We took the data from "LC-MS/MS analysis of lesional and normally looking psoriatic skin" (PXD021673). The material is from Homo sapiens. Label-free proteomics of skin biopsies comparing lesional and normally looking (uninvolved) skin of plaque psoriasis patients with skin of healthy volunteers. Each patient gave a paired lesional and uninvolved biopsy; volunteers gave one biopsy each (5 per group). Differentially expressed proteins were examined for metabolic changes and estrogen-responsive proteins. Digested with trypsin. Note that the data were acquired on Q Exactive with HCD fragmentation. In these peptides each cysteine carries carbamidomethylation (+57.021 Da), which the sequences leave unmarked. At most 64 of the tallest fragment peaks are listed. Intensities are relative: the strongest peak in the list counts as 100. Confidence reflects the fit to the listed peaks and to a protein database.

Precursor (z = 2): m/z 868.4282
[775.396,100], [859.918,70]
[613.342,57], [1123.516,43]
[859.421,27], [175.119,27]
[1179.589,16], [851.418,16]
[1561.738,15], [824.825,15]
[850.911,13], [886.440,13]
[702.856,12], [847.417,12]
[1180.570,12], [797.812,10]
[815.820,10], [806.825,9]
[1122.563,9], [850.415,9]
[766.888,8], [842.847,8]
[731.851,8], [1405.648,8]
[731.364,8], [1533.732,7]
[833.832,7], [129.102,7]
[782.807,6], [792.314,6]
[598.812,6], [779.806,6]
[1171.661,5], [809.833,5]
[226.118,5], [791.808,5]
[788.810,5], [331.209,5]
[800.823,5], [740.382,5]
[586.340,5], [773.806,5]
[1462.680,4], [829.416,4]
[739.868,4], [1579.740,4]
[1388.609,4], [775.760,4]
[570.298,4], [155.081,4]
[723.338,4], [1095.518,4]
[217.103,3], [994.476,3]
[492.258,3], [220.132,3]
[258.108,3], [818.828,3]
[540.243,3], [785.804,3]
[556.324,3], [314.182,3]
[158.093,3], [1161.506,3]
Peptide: GEAGPQGPRGSEGPQGVR
Estimated probability: 0.99
Bond coverage: 12 of 17
Source protein: Collagen alpha-1(I) chain (COL1A1, P02452)
Residues: 353-370
Order taken from the database: G1-E2, G4-Q6, P8-R9, P14-Q15
Fragment matches: y16^2+ 775.396; precursor-17^2+ 859.918; y6 613.342; b12 1123.516; precursor-18^2+ 859.421; y1 175.119; y12-17 1179.589; b17 1561.738; y9 886.440; y14-17^2+ 702.856; y11-17 1122.563; b9 850.415; y16-17^2+ 766.888; b15 1405.648; y15-17^2+ 731.364; y12^2+ 598.812; PQ internal 226.118; y3 331.209; b16 1462.680; y8 829.416; b15-17 1388.609; y11^2+ 570.298; GP internal 155.081; a12 1095.518; b11 994.476; b3 258.108; b6 540.243; y5 556.324; y3-17 314.182; y1-17 158.093